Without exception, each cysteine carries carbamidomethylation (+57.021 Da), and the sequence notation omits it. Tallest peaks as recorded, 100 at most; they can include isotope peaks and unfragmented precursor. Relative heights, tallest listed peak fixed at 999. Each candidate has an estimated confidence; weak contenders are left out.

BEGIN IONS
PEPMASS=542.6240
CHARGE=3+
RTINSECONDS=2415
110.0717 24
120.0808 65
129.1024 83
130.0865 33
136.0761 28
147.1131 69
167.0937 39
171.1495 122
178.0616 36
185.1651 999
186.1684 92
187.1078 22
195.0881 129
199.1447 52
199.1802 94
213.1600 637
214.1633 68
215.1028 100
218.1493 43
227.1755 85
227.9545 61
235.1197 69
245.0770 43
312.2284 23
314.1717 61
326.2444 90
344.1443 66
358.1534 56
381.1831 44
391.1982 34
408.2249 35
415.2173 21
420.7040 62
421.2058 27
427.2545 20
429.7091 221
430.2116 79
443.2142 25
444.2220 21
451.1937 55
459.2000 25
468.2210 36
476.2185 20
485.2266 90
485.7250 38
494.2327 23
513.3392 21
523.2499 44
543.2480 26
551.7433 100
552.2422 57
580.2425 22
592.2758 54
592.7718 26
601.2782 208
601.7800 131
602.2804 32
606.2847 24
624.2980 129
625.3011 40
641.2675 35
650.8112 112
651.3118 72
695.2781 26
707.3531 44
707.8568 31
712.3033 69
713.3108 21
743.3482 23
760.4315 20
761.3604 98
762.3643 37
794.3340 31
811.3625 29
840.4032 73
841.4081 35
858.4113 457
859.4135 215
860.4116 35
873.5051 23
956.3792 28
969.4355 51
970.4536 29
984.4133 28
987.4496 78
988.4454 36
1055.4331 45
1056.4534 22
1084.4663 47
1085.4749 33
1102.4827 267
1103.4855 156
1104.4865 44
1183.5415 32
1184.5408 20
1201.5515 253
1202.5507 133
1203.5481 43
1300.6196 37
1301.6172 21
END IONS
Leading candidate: VLLVVDEPHTDW(+3.99)AK (high, 90%)
Modifications: oxidation to kynurenine on W12 | Formula: C74H116N18O23 | Monoisotopic mass: 1624.8461 Da | Share of listed intensity explained: 89% | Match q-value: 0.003 | Protein: Synapsin-2 (Syn2, Q64332) | Taxon: Mus musculus | Neutral mass: 1624.850 Da
Peak annotations: 185.17 a2; 213.16 b2; 858.41 y7; 1102.48 y9; 1201.55 y10; 429.71 y7^2; 859.41 y7 isotope; 601.28 y10^2; 1103.49 y9 isotope; 1202.55 y10 isotope; 601.78 y10^2 isotope; 624.30 y5; 171.15 internal VV-28; 650.81 y11^2; 551.74 y9^2; 215.10 internal VD; 761.36 y6; 199.18 internal LL-28; 186.17 a2 isotope; 326.24 b3; 485.23 y8-18^2; 227.18 internal LL; 129.10 y1-18; 430.21 y7^2 isotope; 987.45 y8; 840.40 y7-18; 651.31 y11^2 isotope; 147.11 y1; 712.30 internal PHTDW(+3.99)A; 235.12 internal PH; 214.16 b2 isotope; 344.14 internal VDE; 420.70 y7-18^2; 314.17 internal VVD; 552.24 y9^2 isotope; 451.19 internal PHTD; 592.28 y10-18^2; 199.14 internal VV; 969.44 y8-18; 1084.47 y9-18; 523.25 y4; 1104.49 y9 2nd isotope; 707.35 y12^2; 381.18 y6^2; 218.15 y2; 245.08 internal DE; 1203.55 y10 2nd isotope; 625.30 y5 isotope; 485.73 y8-18^2 isotope; 762.36 y6 isotope; 1300.62 y11; 988.45 y8 isotope; 841.41 y7-18 isotope; 860.41 y7 2nd isotope; 408.22 y3; 641.27 internal PHTDW(+3.99); 391.20 y3-17; 1085.47 y9-18 isotope; 130.09 y1-17; 1183.54 y10-18; 602.28 y10^2 2nd isotope; 707.86 y12^2 isotope; 421.21 y7-18^2 isotope; 592.77 y10-18^2 isotope; 443.21 internal VVDE; 606.28 y5-18; 110.07 immonium H; 312.23 internal LVV; 743.35 y6-18; 494.23 y8^2; 187.11 internal VD-28; 713.31 internal PHTDW(+3.99)A isotope; 1301.62 y11 isotope; 427.25 internal LVVD; 1184.54 y10-18 isotope

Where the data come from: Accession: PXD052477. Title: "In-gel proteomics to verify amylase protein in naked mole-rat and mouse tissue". Species in the dataset: Mus musculus and Heterocephalus glaber. The sample: extract: in-gel tryptic digest. The peptides result from digestion with trypsin. These are HCD spectra acquired on Orbitrap Exploris 480.